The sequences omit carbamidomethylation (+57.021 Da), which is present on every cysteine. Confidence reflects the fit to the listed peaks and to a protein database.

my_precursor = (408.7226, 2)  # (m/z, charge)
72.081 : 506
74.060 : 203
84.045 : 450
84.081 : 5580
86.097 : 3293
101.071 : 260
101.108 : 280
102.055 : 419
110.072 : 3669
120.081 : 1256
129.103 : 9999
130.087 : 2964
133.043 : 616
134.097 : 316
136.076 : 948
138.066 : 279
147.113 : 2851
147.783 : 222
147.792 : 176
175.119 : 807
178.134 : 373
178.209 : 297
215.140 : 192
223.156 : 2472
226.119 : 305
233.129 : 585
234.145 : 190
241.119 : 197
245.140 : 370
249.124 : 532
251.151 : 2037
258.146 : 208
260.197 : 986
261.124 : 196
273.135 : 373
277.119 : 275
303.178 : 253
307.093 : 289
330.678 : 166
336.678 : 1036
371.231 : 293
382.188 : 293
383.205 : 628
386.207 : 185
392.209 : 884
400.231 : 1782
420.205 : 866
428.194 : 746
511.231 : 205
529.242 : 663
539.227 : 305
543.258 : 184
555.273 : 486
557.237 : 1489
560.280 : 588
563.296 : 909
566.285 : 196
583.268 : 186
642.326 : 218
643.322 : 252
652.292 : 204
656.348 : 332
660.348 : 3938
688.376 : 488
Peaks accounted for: no ion series assigned
Interpretation: unassigned
Observed mass: 815.431 Da

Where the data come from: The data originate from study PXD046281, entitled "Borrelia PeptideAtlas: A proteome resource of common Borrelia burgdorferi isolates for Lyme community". Sample source (organism): Borreliella burgdorferi. Sample conditions: run type: fraction series; strain: B31-5A4; extract: total proteome, high pH reversed-phase fractionation; fraction: fraction 13.